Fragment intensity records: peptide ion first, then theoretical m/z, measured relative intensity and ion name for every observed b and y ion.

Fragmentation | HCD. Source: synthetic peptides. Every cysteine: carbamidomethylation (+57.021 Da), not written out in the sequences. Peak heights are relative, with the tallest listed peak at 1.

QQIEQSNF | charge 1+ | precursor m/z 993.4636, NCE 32
257.124 [1.00] <b2>
280.129 [0.11] <y2>
367.161 [0.09] <y3>
370.208 [0.41] <b3>
495.220 [0.10] <y4>
499.251 [0.22] <b4>
624.262 [0.04] <y5>
627.310 [0.06] <b5>
714.342 [0.04] <b6>
828.385 [0.02] <b7>

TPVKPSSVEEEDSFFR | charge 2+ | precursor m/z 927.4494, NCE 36
175.119 [0.12] <y1>
199.108 [0.47] <b2>
298.176 [0.28] <b3>
322.187 [0.03] <y2>
426.271 [0.05] <b4>
469.256 [0.03] <y3>
556.288 [0.52] <y4>
671.315 [0.10] <y5>
714.818 [0.03] <y12^2+>
778.865 [0.06] <y13^2+>
800.357 [0.08] <y6>
929.400 [0.11] <y7>
1058.443 [0.09] <y8>
1157.511 [0.05] <y9>
1244.543 [0.08] <y10>
1331.575 [0.13] <y11>
1428.628 [1.00] <y12>
1556.723 [0.07] <y13>
1655.791 [0.03] <y14>

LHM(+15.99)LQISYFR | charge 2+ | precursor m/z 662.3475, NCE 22
175.119 [0.09] <y1>
251.150 [0.84] <b2>
322.187 [0.11] <y2>
398.186 [0.19] <b3>
511.270 [0.12] <b4>
572.283 [0.14] <y4>
605.805 [0.63] <y9^2+>
639.328 [0.09] <b5>
685.367 [0.16] <y5>
752.412 [0.11] <b6>
813.425 [0.19] <y6>
926.509 [0.35] <y7>
1073.545 [1.00] <y8>
1149.576 [0.05] <b9>

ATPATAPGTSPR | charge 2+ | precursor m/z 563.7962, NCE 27
173.092 [0.06] <b2>
270.145 [0.06] <b3>
307.666 [0.02] <y6^2+>
341.182 [0.10] <b4>
442.230 [0.01] <b5>
477.754 [1.00] <y10^2+>
513.267 [0.02] <b6>
517.273 [0.01] <y5>
528.278 [0.02] <y11^2+>
614.326 [0.37] <y6>
685.363 [0.09] <y7>
786.410 [0.16] <y8>
857.448 [0.05] <y9>
954.500 [0.10] <y10>

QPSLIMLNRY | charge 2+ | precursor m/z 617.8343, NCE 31
182.081 [0.01] <y1>
226.119 [0.01] <b2>
338.182 [0.04] <y2>
452.225 [0.16] <y3>
527.297 [0.21] <b9^2+>
553.805 [0.03] <y9^2+>
565.309 [0.33] <y4>
696.350 [1.00] <y5>
809.434 [0.45] <y6>
922.518 [0.06] <y7>
1009.550 [0.27] <y8>
1106.603 [0.02] <y9>

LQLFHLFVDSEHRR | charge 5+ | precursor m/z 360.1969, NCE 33
156.765 [0.02] <y3^3+>
175.119 [0.59] <y1>
228.789 [0.02] <y5^3+>
234.643 [0.52] <y3^2+>
242.150 [0.25] <b2>
299.164 [0.11] <y4^2+>
320.184 [0.08] <b5^2+>
331.220 [0.03] <y2>
342.680 [1.00] <y5^2+>
355.234 [0.10] <b3>
376.726 [0.03] <b6^2+>
400.194 [0.53] <y6^2+>
432.558 [0.07] <y10^3+>
449.728 [0.16] <y7^2+>
468.279 [0.05] <y3>
502.302 [0.02] <b4>
519.276 [0.01] <y12^3+>
523.262 [0.21] <y8^2+>
579.804 [0.24] <y9^2+>
639.361 [0.21] <b5>
648.334 [0.02] <y10^2+>
684.354 [0.02] <y5>
752.445 [0.07] <b6>
899.514 [0.01] <b7>

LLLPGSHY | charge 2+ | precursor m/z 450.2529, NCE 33
182.081 [0.02] <y1>
227.175 [0.73] <b2>
280.627 [0.21] <y5^2+>
319.140 [0.30] <y2>
406.172 [0.12] <y3>
463.194 [0.16] <y4>
560.246 [1.00] <y5>
673.330 [0.30] <y6>
786.414 [0.03] <y7>

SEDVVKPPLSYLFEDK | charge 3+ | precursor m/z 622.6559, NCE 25
217.082 [0.35] <b2>
262.140 [0.03] <y2>
332.109 [0.19] <b3>
426.727 [0.05] <b8^2+>
431.177 [0.07] <b4>
530.246 [0.04] <b5>
538.251 [0.08] <y4>
604.814 [0.22] <y10^2+>
651.335 [0.07] <y5>
668.861 [0.17] <y11^2+>
718.395 [0.22] <y12^2+>
767.929 [0.18] <y13^2+>
814.398 [0.04] <y6>
825.443 [1.00] <y14^2+>
889.964 [0.01] <y15^2+>
901.430 [0.13] <y7>
965.530 [0.01] <b9>
1052.562 [0.02] <b10>
1111.567 [0.02] <y9>
1208.620 [0.16] <y10>